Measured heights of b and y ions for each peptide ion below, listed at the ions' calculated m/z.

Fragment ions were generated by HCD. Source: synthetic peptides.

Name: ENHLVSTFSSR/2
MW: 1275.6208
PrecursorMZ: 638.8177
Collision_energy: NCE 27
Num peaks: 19
175.119 43 y1
244.093 26 b2
262.151 25 y2
349.183 59 y3
381.152 656 b3
494.236 423 b4
496.251 76 y4
517.275 999 y9++
574.296 184 y10++
593.304 249 b5
597.299 134 y5
680.336 27 b6
684.331 830 y6
781.384 7 b7
783.400 968 y7
896.484 439 y8
928.452 6 b8
1015.484 3 b9
1033.542 54 y9

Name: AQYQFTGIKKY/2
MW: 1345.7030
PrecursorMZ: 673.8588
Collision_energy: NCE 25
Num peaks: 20
182.081 94 y1
200.103 999 b2
310.176 331 y2
363.166 225 b3
438.271 280 y3
491.225 86 b4
492.779 22 y8++
551.355 34 y4
574.311 616 y9++
583.322 94 b10++
608.377 213 y5
638.340 147 y10++
709.424 283 y6
739.341 39 b6
796.362 43 b7
856.493 491 y7
909.446 138 b8
984.551 355 y8
1037.542 45 b9
1147.615 990 y9

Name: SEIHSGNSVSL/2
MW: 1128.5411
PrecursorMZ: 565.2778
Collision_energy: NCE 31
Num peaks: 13
110.071 72 immonium H
132.102 349 y1
217.082 87 b2
219.134 999 y2
406.680 86 b8++
467.225 176 b4
499.731 46 b10++
554.257 121 b5
611.278 40 b6
725.321 212 b7
812.353 552 b8
911.422 172 b9
998.454 70 b10